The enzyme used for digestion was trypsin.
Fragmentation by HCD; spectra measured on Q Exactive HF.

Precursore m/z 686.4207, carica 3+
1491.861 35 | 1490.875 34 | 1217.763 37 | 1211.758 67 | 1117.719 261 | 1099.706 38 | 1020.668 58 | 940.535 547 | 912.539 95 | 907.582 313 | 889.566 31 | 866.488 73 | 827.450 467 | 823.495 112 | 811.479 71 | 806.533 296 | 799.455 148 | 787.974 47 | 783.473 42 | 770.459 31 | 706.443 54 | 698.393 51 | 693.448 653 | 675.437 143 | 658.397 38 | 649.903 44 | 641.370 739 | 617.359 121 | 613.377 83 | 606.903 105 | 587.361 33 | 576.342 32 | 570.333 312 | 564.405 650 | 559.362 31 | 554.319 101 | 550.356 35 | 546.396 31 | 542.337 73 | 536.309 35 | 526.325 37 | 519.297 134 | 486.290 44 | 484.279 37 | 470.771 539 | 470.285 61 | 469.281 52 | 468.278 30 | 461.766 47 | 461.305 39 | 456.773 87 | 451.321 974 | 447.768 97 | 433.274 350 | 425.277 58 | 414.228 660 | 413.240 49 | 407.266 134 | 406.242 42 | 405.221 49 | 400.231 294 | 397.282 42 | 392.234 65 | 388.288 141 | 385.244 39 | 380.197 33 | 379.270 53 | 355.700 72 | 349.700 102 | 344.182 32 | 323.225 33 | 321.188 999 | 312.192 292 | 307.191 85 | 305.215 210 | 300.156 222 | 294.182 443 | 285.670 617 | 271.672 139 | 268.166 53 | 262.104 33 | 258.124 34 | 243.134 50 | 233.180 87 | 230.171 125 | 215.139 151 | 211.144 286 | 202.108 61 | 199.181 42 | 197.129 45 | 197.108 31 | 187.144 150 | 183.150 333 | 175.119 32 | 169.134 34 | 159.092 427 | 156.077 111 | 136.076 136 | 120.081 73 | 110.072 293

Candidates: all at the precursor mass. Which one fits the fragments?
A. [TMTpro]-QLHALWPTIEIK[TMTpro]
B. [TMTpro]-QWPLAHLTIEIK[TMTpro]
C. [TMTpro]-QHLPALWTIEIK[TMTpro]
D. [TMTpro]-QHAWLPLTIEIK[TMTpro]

[TMTpro]-QHAWLPLTIEIK[TMTpro], listed as D. The b and y ion matches total 6 for A, 8 for B, 8 for C and 18 for D.

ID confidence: 99%
Peaks accounted for: 110.072 = immonium H; 159.092 = immonium W; 183.150 = int(LP-CO); 187.144 = int(LT-CO); 197.129 = int(LT-H2O); 211.144 = int(LP); 215.139 = int(LT); 243.134 = int(IE); 258.124 = int(AW); 285.670 = b2^2+; 294.182 = int(PLT-H2O); 305.215 = whole tag; 312.192 = int(PLT); 321.188 = b3^2+; 344.182 = int(TIE); 405.221 = b4-H2O^2+; 414.228 = b4^2+; 425.277 = int(LPLT); 433.274 = b1; 451.321 = y1; 461.766 = b5-H2O^2+; 470.771 = b5^2+; 519.297 = b6^2+; 542.337 = a2; 546.396 = y2-H2O; 550.356 = y7-H2O^2+; 554.319 = int(PLTIE); 559.362 = y7^2+; 564.405 = y2; 570.333 = b2; 606.903 = y8-H2O^2+; 613.377 = a3; 617.359 = b8-H2O^2+; 641.370 = b3; 675.437 = y3-H2O; 693.448 = y3; 799.455 = a4; 806.533 = y4; 827.450 = b4; 889.566 = y5-H2O; 907.582 = y5; 912.539 = a5; 940.535 = b5; 1020.668 = y6; 1099.706 = y7-H2O; 1117.719 = y7